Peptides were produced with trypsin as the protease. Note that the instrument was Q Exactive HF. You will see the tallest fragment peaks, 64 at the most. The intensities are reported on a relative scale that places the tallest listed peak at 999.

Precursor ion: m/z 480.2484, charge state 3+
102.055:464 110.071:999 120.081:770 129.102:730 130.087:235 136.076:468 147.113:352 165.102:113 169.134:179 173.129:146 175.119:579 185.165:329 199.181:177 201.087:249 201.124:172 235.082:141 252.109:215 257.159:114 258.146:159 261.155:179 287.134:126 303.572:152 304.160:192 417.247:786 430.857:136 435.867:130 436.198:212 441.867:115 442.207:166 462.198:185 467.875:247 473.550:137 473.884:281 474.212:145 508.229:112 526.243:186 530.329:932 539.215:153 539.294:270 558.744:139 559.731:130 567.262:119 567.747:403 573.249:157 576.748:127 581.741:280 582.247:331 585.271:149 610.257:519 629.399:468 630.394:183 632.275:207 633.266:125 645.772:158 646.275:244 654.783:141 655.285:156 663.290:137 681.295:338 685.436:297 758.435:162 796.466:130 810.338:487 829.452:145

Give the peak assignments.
{"y1": 175.119, "y2": 304.160, "y3": 417.247, "y4": 530.329, "y5": 629.399, "y6": 758.435, "b2": 252.109, "b5": 539.215, "b6": 610.257, "b7": 681.295, "b8": 810.338, "y2-NH3": 287.134, "y4-NH3^2+": 257.159, "b2-NH3": 235.082, "b7-H2O": 663.290, "Imm-E": 102.055, "Imm-H": 110.071}

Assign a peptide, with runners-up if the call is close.
* NHTDAAAEVLLER [0.99]

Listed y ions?
y1, y2, y3, y4, y5 and y6.

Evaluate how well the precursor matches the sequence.
The error is +1.5 ppm relative to the theoretical m/z of 480.2477.